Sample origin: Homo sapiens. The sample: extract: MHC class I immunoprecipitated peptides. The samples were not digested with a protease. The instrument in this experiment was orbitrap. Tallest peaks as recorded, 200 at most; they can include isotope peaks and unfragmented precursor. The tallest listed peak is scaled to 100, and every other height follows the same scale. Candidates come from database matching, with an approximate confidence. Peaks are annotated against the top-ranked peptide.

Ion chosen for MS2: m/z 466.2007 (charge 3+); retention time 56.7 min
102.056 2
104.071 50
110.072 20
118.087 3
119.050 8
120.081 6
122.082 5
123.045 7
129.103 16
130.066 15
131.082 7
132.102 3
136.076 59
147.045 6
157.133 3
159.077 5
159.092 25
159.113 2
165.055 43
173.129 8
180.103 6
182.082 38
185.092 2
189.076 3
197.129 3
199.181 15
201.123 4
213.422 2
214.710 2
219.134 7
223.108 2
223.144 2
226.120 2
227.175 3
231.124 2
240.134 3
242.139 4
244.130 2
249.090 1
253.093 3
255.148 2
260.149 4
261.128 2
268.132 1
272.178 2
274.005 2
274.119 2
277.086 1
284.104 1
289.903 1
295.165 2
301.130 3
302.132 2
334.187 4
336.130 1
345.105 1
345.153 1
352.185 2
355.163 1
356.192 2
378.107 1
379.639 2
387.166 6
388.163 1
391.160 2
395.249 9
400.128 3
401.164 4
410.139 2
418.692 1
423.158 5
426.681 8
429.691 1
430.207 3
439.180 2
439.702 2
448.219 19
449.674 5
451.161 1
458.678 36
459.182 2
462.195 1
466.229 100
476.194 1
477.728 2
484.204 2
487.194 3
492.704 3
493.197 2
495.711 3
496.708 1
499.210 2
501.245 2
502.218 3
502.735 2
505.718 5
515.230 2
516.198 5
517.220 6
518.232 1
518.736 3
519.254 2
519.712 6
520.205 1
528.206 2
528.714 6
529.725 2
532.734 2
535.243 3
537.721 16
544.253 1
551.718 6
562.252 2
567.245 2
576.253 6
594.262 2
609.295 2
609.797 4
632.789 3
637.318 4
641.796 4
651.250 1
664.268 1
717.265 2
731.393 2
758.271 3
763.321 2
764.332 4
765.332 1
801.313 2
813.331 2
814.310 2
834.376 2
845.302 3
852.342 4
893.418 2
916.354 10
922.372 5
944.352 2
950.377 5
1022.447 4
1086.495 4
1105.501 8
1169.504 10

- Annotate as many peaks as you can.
  182.082	y1
295.165	y2
562.252	y8++
159.077	b2
664.268	b6
401.164	b7++
916.354	b8
458.678	b8++
551.718	b9++
449.674	b8-H2O++
131.082	a2
400.128	internal DM(ox)H
110.072	imm H
136.076	imm Y
159.092	imm W
459.182	b8++ M+1

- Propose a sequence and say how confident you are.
  ASDKDM(ox)HDWLY
Assignment confidence: 0.99

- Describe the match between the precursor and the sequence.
  The calculated m/z is 466.1994, so the error is +2.7 ppm.

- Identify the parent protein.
  Kinesin-like protein KIF1A (KIF1A, Q12756), residues 1656 to 1666.

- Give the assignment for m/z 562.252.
  The ion y8++ gives the peak at m/z 562.252; it corresponds to the last 8 residues (KDMHDWLY), charge 2+.